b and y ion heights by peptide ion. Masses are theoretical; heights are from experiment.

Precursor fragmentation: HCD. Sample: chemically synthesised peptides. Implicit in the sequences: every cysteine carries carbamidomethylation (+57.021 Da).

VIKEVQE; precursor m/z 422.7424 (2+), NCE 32
  148.060/55.0 [y1]
  213.160/22.0 [b2]
  276.119/19.0 [y2]
  341.255/9.0 [b3]
  375.187/12.0 [y3]
  470.297/50.0 [b4]
  569.366/17.0 [b5]
  632.325/100.0 [y5]
  745.409/32.0 [y6]

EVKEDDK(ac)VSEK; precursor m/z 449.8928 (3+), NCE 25
  147.113/17.0 [y1]
  231.632/9.0 [y4^2]
  276.155/7.0 [y2]
  316.684/12.0 [y5^2]
  363.187/100.0 [y3]
  374.198/5.0 [y6^2]
  443.711/2.0 [b7^2]
  462.256/83.0 [y4]
  486.256/2.0 [b4]
  560.280/25.0 [y9^2]
  601.283/2.0 [b5]
  609.814/3.0 [y10^2]
  632.361/10.0 [y5]
  747.388/2.0 [y6]
  886.415/2.0 [b7]

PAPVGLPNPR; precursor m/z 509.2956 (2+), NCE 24
  169.097/9.0 [b2]
  266.150/1.0 [b3]
  365.218/3.0 [b4]
  425.251/100.0 [y8^2]
  460.769/6.0 [y9^2]
  483.267/12.0 [y4]
  535.324/2.0 [b6]
  596.352/2.0 [y5]
  653.373/18.0 [y6]
  752.441/4.0 [y7]
  849.494/19.0 [y8]
  920.531/2.0 [y9]